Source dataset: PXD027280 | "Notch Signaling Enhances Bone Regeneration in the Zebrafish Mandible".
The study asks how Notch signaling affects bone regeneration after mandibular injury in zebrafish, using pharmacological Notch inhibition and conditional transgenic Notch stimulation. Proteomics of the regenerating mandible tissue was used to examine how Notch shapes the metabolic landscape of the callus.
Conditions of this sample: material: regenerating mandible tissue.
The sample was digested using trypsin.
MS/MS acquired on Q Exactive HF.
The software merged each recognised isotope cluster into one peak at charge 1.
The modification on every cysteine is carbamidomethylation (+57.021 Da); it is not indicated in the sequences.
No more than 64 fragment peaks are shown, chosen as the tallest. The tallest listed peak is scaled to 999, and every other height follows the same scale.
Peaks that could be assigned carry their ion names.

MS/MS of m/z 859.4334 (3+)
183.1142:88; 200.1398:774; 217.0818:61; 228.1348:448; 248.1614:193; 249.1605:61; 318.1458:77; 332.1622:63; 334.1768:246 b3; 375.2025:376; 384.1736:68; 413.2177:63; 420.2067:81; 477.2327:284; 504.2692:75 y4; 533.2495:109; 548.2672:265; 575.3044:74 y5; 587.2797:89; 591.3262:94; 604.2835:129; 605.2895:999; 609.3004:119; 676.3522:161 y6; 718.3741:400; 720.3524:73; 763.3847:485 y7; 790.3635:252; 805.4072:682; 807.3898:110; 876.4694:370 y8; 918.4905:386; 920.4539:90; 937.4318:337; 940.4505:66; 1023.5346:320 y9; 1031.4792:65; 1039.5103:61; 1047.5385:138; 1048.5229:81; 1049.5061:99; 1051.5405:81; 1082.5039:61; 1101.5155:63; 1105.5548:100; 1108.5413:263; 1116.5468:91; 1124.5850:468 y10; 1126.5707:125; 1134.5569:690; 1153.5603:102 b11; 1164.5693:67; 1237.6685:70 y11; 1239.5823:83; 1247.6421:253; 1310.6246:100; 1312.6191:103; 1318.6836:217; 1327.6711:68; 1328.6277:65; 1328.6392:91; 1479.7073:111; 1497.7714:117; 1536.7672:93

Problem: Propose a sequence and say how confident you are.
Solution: GIYLSDQFSAAWLTFISTADLEK
Estimated confidence: near certain
Probable co-eluting peptide: NIFFSPFSVSMALSELSLGAGGDTK/3 at m/z 859.10, with b2 (228.13), y2 (248.16), b3 (375.20), y4 (420.21), y5 (477.23), y6 (548.27), y7 (605.29), b5 (609.30), y8 (718.37), y9 (805.41), y10 (918.49), y11 (1047.54), y13 (1247.64), y14 (1318.68), b12 (1328.64), y16 (1536.77)